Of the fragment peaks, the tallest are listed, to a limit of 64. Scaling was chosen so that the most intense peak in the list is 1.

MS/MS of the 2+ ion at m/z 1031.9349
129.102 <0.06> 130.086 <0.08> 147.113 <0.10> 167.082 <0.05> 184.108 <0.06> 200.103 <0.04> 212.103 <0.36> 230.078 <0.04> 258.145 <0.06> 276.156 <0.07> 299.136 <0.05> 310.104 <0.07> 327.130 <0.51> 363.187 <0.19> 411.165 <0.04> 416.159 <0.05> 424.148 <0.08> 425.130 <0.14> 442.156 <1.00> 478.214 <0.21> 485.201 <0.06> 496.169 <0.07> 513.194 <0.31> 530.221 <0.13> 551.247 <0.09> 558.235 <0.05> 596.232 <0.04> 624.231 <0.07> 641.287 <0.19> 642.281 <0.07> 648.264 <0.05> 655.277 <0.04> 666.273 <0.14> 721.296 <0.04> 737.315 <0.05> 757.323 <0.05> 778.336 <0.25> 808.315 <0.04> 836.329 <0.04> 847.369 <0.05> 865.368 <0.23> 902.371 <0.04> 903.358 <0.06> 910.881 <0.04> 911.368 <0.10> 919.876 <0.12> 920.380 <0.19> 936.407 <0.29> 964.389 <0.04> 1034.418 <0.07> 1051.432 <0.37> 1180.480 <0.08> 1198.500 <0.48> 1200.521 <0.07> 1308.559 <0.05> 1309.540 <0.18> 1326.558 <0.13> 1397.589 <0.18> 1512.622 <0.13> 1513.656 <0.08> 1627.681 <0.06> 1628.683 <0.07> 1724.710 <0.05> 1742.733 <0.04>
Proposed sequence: (-17.03)-QLPNDDAQFDASHYDSEK [0.99]
Chemical formula: C88H123N23O35; Monoisotopic mass: 2061.8552 Da; Precursor mass error: +0.0 ppm; Backbone bonds with an ion: 13 of 17; Measured neutral mass: 2061.855 Da; Order taken from the database: Q1-L2, P3-D5, H13-Y14
Matched peaks: 147.113 (y1) | 276.156 (y2) | 363.187 (y3) | 478.214 (y4) | 778.336 (y6) | 936.407 (y8) | 1051.432 (y9) | 1326.558 (y11) | 1397.589 (y12) | 1512.622 (y13) | 919.876 (y16^2) | 551.247 (b5) | 666.273 (b6) | 737.315 (b7) | 865.368 (b8) | 1198.500 (b11) | 129.102 (y1-H2O) | 130.086 (y1-NH3) | 258.145 (y2-H2O) | 1308.559 (y11-H2O) | 1309.540 (y11-NH3) | 911.368 (y16-NH3^2) | 648.264 (b6-H2O) | 1180.480 (b11-H2O) | 184.108 (int(PN-CO)) | 200.103 (int(AQ)) | 212.103 (int(PN)) | 230.078 (int(ND)) | 327.130 (int(PND)) | 411.165 (int(DASH)) | 416.159 (int(HYD)) | 442.156 (int(PNDD)) | 513.194 (int(PNDDA)) | 920.380 (y16^2+i)

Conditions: The sample analysed here came from Homo sapiens. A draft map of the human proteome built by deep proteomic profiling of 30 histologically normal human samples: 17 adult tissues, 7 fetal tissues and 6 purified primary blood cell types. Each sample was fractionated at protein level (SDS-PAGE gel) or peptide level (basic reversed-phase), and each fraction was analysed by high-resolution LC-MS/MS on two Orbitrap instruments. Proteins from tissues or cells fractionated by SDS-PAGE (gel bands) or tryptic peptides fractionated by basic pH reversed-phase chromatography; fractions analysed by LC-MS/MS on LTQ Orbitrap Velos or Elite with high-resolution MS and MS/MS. The sample: clinical group: histologically normal; time: adult; material: monocytes; extract: basic reversed-phase peptide fractionation; method: basic reversed-phase fractionation, LTQ Orbitrap Elite; fraction: 15. Spectra were acquired by HCD fragmentation.